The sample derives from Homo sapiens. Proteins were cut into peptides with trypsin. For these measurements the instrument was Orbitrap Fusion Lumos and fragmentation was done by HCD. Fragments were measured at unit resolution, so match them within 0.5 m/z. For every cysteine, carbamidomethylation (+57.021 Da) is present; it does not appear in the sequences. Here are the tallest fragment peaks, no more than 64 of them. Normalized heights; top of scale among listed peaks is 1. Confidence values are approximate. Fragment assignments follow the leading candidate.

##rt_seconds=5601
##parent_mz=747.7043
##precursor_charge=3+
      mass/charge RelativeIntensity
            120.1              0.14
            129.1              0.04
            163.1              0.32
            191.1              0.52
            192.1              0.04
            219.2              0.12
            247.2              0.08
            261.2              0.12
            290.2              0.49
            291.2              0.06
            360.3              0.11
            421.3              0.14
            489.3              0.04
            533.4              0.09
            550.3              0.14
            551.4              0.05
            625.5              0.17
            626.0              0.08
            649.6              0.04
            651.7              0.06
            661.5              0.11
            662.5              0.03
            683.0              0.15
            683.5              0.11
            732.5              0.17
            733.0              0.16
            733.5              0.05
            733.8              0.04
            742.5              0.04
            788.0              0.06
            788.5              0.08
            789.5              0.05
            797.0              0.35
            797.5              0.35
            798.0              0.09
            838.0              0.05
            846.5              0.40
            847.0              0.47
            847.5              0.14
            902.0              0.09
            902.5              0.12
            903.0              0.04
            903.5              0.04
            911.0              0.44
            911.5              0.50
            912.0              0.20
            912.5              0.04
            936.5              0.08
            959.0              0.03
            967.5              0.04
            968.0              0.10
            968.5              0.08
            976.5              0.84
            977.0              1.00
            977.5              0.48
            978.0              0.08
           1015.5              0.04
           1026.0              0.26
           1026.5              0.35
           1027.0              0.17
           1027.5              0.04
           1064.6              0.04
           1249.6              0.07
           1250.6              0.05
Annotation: 533.4 is y5; 661.5 is y7; 936.5 is y9; 1064.6 is y10; 1249.6 is y12; 625.5 is y12^2+; 683.0 is y13^2+; 732.5 is y14^2+; 797.0 is y15^2+; 846.5 is y16^2+; 911.0 is y17^2+; 976.5 is y18^2+; 651.7 is y18^3+; 1026.5 is y19^2+; 191.1 is b1; 290.2 is b2; 421.3 is b3; 550.3 is b4; 649.6 is b5; 129.1 is y1-H2O; 788.0 is y15-H2O^2+; 902.0 is y17-H2O^2+; 967.5 is y18-H2O^2+; 163.1 is a1; 120.1 is imm F; 551.4 is b4 isotope; 662.5 is y7 isotope; 1250.6 is y12 isotope
Assignment: [Carbamyl]-FVMEVEVDGQKFQGAGSNKK [high]
Calculated monoisotopic mass: 2240.0896 Da
Mass error: +0.7 ppm
Share of listed intensity explained: 50%
Order not shown by the fragments: G9-Q10, F12-Q13, G14-A15, G16-K20